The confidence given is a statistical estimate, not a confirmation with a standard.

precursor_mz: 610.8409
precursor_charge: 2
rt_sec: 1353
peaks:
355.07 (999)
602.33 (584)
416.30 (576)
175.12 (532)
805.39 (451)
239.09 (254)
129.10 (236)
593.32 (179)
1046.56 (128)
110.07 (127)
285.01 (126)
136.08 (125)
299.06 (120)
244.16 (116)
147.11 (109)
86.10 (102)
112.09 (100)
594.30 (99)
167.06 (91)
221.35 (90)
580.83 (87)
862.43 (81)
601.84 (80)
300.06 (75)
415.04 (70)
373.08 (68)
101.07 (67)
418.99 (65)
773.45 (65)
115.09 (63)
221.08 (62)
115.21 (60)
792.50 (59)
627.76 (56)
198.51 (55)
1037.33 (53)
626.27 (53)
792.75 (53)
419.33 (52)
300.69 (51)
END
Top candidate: YQREIDKLR
Reliability: moderate
Lower-ranked matches: none close
Observed mass: 1219.667 Da
Peaks accounted for:
86.10 immonium L/I
101.07 immonium Q
112.09 immonium R-NH3
136.08 immonium Y
175.12 y1
416.30 y3
601.84 prec-H2O++
602.33 prec-NH3++
773.45 y6
805.39 b6
1046.56 b8

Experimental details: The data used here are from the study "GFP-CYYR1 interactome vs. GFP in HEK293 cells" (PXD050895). Organism: Homo sapiens. Conditions of this sample: strain: HEK293; material: cell lysate; extract: GFP-Trap affinity pull-down. Proteolytic enzyme: trypsin. Fragmentation was carried out by HCD, with Q Exactive HF-X as the instrument.